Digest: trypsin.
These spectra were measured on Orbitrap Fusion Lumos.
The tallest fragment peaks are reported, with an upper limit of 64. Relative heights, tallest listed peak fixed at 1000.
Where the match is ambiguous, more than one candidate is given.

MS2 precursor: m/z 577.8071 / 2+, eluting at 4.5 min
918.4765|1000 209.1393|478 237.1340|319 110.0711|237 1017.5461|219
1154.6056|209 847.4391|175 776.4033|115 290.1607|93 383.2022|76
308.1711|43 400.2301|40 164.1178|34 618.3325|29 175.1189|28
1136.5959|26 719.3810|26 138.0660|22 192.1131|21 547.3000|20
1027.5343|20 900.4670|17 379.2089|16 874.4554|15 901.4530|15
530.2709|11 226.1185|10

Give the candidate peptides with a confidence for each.
HVAAGTAFPQR
Chance of being right: 0.99

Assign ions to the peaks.
110.0711 imm. H, 175.1189 y1, 209.1393 a2, 226.1185 internal PQ, 237.1340 b2, 290.1607 b3-H2O, 308.1711 b3, 379.2089 b4, 383.2022 y3-NH3, 400.2301 y3, 530.2709 y4-NH3, 547.3000 y4, 618.3325 y5, 719.3810 y6, 776.4033 y7, 847.4391 y8, 900.4670 y9-H2O, 901.4530 y9-NH3, 918.4765 y9, 1017.5461 y10, 1154.6056 prec

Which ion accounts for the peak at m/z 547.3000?
The peak at m/z 547.3000 comes from y4, that is, the last 4 residues (FPQR), charge 1+.